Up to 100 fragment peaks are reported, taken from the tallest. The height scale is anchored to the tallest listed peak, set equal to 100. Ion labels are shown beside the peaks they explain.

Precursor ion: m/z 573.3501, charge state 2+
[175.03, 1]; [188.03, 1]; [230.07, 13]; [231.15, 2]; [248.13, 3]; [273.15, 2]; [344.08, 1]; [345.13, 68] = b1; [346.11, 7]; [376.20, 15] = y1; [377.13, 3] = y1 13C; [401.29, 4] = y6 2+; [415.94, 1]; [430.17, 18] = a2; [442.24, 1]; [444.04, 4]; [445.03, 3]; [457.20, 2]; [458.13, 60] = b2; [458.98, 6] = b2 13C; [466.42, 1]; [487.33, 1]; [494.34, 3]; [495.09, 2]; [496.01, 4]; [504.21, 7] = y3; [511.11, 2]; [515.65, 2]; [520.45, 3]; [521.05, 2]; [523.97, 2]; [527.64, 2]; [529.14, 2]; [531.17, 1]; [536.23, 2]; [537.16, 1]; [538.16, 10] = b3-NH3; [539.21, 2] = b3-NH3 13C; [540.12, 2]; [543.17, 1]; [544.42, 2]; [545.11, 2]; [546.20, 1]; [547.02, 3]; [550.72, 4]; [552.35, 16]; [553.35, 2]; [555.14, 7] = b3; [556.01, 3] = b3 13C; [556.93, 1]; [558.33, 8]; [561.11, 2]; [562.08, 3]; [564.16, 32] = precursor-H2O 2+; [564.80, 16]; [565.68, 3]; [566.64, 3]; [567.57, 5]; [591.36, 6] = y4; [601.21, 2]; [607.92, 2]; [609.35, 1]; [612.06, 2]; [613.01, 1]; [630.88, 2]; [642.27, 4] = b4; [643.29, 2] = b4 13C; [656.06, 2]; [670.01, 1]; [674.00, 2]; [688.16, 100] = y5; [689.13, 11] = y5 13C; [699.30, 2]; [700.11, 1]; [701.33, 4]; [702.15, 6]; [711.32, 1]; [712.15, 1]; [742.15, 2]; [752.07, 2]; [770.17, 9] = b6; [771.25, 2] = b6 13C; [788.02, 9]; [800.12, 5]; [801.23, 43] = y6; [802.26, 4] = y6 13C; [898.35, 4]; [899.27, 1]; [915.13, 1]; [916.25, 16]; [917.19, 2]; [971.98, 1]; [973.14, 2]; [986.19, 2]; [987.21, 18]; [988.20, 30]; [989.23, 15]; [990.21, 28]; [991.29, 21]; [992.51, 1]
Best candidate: (tmt)-DLPSAGK(tmt) (0.80); or none of these (0.20)

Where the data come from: The sample is from Mus musculus. Digestion was done with trypsin. How were the ions fragmented? By CID. Fragments were measured at unit resolution, so match them within 0.5 m/z.